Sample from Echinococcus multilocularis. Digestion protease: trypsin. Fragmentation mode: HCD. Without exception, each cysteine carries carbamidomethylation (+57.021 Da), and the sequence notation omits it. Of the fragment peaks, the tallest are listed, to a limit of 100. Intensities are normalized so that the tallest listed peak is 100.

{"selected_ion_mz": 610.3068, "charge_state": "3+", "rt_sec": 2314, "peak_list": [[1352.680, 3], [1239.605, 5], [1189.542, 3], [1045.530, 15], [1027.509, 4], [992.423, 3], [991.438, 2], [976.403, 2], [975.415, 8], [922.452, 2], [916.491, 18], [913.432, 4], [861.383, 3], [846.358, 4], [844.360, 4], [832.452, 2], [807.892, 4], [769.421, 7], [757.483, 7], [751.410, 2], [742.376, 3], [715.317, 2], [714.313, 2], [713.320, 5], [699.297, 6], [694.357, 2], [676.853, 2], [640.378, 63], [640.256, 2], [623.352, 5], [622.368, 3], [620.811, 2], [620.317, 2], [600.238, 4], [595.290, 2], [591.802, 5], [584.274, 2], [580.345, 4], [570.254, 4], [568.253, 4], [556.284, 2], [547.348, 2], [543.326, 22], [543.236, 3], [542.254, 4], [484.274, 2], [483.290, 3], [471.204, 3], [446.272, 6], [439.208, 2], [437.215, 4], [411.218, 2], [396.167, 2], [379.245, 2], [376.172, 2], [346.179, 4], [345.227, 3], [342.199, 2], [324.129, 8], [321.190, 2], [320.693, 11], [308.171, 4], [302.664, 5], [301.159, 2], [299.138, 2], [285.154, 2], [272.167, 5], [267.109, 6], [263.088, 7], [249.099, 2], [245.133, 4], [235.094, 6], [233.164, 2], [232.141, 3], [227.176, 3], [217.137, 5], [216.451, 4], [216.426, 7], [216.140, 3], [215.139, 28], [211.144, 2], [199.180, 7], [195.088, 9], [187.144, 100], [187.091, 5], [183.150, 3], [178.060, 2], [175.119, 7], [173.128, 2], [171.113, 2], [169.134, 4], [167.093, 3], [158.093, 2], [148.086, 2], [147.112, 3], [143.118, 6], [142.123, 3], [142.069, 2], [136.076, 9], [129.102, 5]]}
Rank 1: TLMMLGHEFEPPTLGR
Estimated probability: 0.99
Modified residues: none; Molecular formula: C81H129N21O23S2; Explained intensity: 67%; Bond coverage: 14 of 15; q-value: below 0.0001; Organism: Echinococcus multilocularis; Precursor neutral mass: 1827.899 Da; Residues whose order the peaks leave open: T1-L2
Peak annotations: internal LG-CO at 143.118, y1-NH3 at 158.093, internal GH-CO at 167.093, internal LG at 171.113, y1 at 175.119, a2 at 187.144, internal GH at 195.088, b2 at 215.139, internal LM-CO at 217.137, y2 at 232.141, internal MM-CO at 235.094, internal LM at 245.133, internal HE-H2O at 249.099, internal MM at 263.088, internal HE at 267.109, y5²⁺ at 272.167, internal LGH at 308.171, y6²⁺ at 320.693, internal GHE at 324.129, y3 at 345.227, b3 at 346.179, internal LMM at 376.172, internal LGHE at 437.215, y4 at 446.272, y5 at 543.326, y10²⁺ at 591.802, y11²⁺ at 620.317, y6-H2O at 622.368, y6-NH3 at 623.352, y6 at 640.378, y12²⁺ at 676.853, y13²⁺ at 742.376, y7-H2O at 751.410, y7 at 769.421, y14²⁺ at 807.892, b8 at 913.432, y8 at 916.491, y9 at 1045.530, b10 at 1189.542, y11 at 1239.605